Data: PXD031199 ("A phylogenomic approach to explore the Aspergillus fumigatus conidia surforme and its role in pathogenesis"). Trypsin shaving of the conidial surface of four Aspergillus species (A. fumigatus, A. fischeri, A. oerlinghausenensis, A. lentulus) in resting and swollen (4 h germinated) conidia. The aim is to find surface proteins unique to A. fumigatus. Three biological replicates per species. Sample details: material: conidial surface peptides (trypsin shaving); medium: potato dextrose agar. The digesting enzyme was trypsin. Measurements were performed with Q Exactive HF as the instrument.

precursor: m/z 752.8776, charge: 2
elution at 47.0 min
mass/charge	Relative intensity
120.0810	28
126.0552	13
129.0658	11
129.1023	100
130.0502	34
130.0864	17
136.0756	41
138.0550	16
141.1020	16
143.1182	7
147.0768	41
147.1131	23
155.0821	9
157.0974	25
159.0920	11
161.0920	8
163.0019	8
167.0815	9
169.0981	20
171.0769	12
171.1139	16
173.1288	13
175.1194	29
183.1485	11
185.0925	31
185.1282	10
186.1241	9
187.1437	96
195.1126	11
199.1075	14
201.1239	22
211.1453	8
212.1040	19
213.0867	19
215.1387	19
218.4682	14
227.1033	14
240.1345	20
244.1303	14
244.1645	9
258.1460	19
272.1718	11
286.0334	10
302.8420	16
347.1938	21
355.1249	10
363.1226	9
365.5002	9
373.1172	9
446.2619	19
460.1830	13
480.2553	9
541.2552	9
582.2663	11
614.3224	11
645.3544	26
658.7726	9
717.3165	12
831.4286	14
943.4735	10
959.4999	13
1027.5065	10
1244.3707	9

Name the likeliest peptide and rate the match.
SIPTM(ox)QWAQVAEK 99%

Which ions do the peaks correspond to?
129.1023 [y1-H2O], 130.0864 [y1-NH3], 147.1131 [y1], 159.0920 [Imm-W], 173.1288 [a2], 201.1239 [b2], 258.1460 [y2-H2O], 347.1938 [y3], 446.2619 [y4], 480.2553 [y8²⁺], 645.3544 [y6], 831.4286 [y7], 959.4999 [y8]

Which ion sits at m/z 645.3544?
The m/z 645.3544 peak is y6, meaning the last 6 residues (AQVAEK), charge 1+.

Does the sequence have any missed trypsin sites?
None were missed.

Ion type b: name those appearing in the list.
b2.